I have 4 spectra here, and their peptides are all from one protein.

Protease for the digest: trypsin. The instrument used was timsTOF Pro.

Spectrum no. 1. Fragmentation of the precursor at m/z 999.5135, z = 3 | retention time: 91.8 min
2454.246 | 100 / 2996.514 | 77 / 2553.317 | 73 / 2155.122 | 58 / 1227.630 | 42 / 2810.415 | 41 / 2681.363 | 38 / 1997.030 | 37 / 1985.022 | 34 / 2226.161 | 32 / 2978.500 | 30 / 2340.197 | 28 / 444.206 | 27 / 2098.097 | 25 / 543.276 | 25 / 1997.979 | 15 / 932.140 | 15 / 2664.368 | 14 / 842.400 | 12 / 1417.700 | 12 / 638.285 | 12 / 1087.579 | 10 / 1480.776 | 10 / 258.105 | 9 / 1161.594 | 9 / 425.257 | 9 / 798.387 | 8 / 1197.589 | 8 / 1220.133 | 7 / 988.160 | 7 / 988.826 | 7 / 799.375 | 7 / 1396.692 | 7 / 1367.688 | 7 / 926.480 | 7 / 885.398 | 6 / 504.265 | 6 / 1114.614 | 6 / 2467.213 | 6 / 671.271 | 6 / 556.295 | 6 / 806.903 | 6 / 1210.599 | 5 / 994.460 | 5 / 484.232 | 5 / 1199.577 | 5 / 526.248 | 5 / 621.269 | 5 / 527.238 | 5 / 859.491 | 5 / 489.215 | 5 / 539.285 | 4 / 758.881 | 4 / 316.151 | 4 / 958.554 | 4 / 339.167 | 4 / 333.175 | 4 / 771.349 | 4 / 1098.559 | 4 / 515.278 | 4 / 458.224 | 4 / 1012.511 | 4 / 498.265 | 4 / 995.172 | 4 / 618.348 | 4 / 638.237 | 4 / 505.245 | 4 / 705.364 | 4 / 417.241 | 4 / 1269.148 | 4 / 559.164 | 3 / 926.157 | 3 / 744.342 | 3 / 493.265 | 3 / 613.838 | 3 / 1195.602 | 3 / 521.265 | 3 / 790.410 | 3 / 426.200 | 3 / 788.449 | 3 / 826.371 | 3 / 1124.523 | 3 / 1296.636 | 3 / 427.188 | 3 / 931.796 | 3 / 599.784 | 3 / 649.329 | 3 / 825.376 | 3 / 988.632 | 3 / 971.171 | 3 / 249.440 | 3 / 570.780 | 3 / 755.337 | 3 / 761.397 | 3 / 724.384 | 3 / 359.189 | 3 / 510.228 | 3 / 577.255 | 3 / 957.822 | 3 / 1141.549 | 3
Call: SVEQVNNAGIELYVLAVGNQVNEMHLR (prob. 0.99)
Ion assignments:
- b3, 316.15
- y3, 425.26
- b4-H2O, 426.20
- b4-NH3, 427.19
- b4, 444.21
- y8-NH3^2, 505.25
- a5, 515.28
- b5-NH3, 526.25
- y4-NH3, 539.29
- b5, 543.28
- y4, 556.30
- y9^2, 570.78
- b7, 771.35
- y14^2, 790.41
- y6, 799.38
- b8-NH3, 825.38
- b8, 842.40
- b10, 1012.51
- b11-NH3, 1124.52
- b11, 1141.55
- y21-H2O^2, 1161.59
- y10, 1197.59
- y22^2, 1227.63
- y11, 1296.64
- y12, 1367.69
- y25-H2O^2, 1396.69
- b13, 1417.70
- y13, 1480.78
- y17, 1985.02
- y18, 2098.10
- y19, 2155.12
- y20, 2226.16
- y21, 2340.20
- y22, 2454.25
- y23, 2553.32
- y24-NH3, 2664.37
- y24, 2681.36
- y25, 2810.42
- p, 2996.51

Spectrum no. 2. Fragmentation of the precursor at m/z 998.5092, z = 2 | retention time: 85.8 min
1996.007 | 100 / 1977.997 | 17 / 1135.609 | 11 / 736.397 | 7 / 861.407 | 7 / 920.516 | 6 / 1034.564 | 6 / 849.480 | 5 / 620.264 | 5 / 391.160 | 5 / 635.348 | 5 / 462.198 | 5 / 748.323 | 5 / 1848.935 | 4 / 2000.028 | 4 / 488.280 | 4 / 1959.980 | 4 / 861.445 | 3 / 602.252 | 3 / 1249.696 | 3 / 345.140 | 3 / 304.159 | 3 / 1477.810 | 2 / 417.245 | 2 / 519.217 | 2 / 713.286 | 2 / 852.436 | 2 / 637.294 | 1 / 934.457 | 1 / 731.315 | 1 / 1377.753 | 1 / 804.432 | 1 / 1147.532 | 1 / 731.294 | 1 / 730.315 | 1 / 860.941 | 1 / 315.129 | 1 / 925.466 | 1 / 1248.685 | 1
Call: FQDAGTQITNALTFAIER (prob. 0.99)
Ion assignments:
- y2, 304.16
- internal QDA, 315.13
- internal DAGT, 345.14
- b3, 391.16
- y3, 417.25
- b4, 462.20
- y4, 488.28
- b5, 519.22
- b6-H2O, 602.25
- b6, 620.26
- y5, 635.35
- b7-H2O, 730.32
- b7-NH3, 731.29
- y6, 736.40
- b7, 748.32
- y7, 849.48
- y16-NH3^2, 852.44
- y16^2, 860.94
- b8, 861.41
- y8, 920.52
- y9, 1034.56
- y10, 1135.61
- b11, 1147.53
- y11, 1248.69
- y17, 1848.94
- p, 1996.01

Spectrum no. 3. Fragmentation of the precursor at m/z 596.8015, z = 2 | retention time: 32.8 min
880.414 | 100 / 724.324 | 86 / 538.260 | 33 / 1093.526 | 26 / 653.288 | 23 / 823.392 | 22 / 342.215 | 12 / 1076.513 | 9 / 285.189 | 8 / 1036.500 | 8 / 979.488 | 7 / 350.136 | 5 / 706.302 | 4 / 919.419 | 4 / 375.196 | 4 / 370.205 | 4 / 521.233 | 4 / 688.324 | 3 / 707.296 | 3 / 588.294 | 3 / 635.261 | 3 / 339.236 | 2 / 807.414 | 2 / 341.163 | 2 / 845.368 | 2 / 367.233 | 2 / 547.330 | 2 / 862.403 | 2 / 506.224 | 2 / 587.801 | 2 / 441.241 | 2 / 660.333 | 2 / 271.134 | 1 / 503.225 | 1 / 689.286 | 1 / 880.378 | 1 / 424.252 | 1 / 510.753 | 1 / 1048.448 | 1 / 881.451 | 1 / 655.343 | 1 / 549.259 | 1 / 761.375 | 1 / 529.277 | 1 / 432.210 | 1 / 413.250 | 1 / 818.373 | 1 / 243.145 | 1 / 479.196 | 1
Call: VGGVGVADYAER (prob. 0.99)
Ion assignments:
- a5, 342.22
- internal ADY, 350.14
- b5, 370.21
- y3, 375.20
- y4-NH3, 521.23
- y4, 538.26
- p-H2O^2, 587.80
- y5, 653.29
- b8, 655.34
- y6-NH3, 707.30
- y6, 724.32
- y7, 823.39
- y8-H2O, 862.40
- y8, 880.41
- y9, 979.49
- y10, 1036.50
- y11, 1093.53

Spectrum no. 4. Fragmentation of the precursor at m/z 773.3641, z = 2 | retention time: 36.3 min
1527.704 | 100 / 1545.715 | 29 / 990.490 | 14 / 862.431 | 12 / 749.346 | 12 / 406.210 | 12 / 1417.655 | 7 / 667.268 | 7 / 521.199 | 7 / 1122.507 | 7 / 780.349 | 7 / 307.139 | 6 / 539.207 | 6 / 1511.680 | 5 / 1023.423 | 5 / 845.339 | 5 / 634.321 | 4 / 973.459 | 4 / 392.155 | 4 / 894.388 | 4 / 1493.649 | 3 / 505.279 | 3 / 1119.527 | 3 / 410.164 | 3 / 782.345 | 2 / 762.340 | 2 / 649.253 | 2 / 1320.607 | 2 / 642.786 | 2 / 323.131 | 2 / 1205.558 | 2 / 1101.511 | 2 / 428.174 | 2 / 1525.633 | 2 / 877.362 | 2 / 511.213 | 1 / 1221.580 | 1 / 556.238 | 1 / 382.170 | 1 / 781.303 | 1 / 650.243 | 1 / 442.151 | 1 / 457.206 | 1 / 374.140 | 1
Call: QPNSEQLDEVVC(cam)K (prob. 0.99)
Ion assignments:
- y2, 307.14
- b3-NH3, 323.13
- y3, 406.21
- b4-NH3, 410.16
- internal PNSE, 428.17
- y4, 505.28
- b5-NH3, 539.21
- b5, 556.24
- y5, 634.32
- b6-NH3, 667.27
- y6, 749.35
- b7-NH3, 780.35
- y7, 862.43
- b8-H2O, 894.39
- y8-NH3, 973.46
- y8, 990.49
- y9-H2O, 1101.51
- y9, 1119.53
- b10-H2O, 1122.51
- b11-H2O, 1221.58
- y11, 1320.61
- y12, 1417.66
- p, 1545.72

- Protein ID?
  Collagen alpha-1(VI) chain (LOC113110822, A0A6P6QF81, Carassius auratus).

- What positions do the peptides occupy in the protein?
  VGGVGVADYAER (740-751), QPNSEQLDEVVCK (752-764), FQDAGTQITNALTFAIER (887-904), SVEQVNNAGIELYVLAVGNQVNEMHLR (934-960).

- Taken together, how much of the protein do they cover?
  70 of its 1006 residues (7%).